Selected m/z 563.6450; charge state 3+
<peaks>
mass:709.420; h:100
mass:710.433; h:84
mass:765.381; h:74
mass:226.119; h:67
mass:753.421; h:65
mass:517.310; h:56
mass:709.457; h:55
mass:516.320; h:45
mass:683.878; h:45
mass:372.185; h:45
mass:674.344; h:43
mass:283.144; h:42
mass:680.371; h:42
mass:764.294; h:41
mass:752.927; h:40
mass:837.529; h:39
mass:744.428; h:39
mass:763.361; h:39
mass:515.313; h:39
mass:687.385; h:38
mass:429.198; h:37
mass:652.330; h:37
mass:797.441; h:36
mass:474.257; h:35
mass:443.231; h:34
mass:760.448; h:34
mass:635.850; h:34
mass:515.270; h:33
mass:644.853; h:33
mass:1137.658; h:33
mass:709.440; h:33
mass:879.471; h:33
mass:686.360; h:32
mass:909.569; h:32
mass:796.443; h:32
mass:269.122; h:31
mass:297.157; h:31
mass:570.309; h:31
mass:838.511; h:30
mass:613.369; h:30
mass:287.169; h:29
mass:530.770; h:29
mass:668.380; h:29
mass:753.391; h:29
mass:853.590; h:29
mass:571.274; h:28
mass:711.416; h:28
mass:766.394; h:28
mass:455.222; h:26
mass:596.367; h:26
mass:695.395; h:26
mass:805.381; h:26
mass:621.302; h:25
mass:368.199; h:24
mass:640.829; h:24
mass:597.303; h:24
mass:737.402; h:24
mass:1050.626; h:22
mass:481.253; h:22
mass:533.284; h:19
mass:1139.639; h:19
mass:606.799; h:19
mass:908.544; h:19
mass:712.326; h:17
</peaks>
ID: SPPGAAASAAAKPPPLSAK 0.90
Chemical formula: C75H125N21O23 | Calculated monoisotopic mass: 1687.9257 Da | Precursor error: -7.4 ppm | Matched intensity: 31% | Bonds covered: 7 of 18 | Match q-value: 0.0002 | Organism: Homo sapiens | Order taken from the database: S1-P2, P3-A7, P15-K19
Fragment assignments: 515.313 (y5); 709.420 (y7); 837.529 (y8); 908.544 (y9); 1050.626 (y11); 1137.658 (y12); 752.927 (y17(2+)); 287.169 (y3-H2O); 517.310 (y11-NH3(2+)); 695.395 (y16-H2O(2+)); 744.428 (y17-NH3(2+)); 621.302 (b8-H2O); 763.361 (b10-H2O); 530.770 (b13-NH3(2+)); 683.878 (b16-H2O(2+)); 226.119 (internal PGA); 297.157 (internal PGAA); 455.222 (internal PGAAAS)

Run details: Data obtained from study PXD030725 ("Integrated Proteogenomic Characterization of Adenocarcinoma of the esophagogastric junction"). Sample source (organism): Homo sapiens. Conditions of this sample: material: esophagogastric junction tissue. Digestion protease: trypsin. MS used: autoflex.